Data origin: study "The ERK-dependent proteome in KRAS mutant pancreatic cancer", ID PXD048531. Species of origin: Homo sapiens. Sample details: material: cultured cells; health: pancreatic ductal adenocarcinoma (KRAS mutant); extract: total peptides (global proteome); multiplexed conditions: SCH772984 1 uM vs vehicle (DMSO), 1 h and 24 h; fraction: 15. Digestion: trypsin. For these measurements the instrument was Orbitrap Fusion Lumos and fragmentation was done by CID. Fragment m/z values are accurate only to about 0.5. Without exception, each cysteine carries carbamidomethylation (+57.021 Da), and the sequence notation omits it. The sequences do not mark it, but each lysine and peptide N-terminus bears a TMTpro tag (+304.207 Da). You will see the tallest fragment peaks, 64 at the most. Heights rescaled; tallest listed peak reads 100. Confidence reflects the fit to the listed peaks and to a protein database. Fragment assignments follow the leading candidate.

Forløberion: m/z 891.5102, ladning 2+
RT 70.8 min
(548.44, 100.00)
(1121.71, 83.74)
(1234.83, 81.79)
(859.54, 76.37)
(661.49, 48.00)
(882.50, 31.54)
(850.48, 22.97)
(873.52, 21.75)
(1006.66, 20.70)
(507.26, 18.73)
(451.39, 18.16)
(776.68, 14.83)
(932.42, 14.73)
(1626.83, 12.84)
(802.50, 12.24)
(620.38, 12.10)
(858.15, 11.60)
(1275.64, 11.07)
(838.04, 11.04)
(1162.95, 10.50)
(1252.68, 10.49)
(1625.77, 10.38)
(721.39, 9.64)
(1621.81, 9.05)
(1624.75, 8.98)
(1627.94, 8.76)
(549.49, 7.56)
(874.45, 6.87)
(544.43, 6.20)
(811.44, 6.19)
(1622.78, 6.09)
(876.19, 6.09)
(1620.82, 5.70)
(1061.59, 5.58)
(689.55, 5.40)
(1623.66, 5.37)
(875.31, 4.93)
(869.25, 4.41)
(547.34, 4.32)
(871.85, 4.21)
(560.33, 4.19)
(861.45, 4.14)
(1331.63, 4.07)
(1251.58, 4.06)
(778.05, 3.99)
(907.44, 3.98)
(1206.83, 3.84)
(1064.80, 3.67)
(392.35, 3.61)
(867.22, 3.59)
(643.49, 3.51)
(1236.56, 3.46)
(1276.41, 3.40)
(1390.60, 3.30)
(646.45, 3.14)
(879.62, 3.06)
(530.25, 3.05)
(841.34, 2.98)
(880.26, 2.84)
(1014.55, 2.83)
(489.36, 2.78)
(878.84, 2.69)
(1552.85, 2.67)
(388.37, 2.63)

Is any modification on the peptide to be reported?
No.

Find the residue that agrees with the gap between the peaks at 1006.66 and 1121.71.
Taking the difference yields 115.05, in agreement with aspartate (D), residue mass 115.03.

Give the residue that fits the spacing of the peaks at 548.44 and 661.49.
It works out to 113.05, which fits leucine or isoleucine (L/I) (residue mass 113.08).

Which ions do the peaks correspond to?
* 392.35 = b1
* 451.39 = y1
* 489.36 = b2-H2O
* 507.26 = b2
* 548.44 = y2
* 549.49 = y2 isotope
* 620.38 = b3
* 643.49 = y3-H2O
* 661.49 = y3
* 721.39 = b4
* 776.68 = y4
* 850.48 = b5
* 882.50 = p-H2O^2
* 907.44 = b6
* 932.42 = y6
* 1006.66 = b7
* 1061.59 = y7
* 1121.71 = b8
* 1162.95 = y8
* 1234.83 = b9
* 1275.64 = y9
* 1331.63 = b10

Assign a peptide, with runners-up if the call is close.
SDITEGVDIPK (confidence 0.99)

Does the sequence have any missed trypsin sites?
Zero missed sites.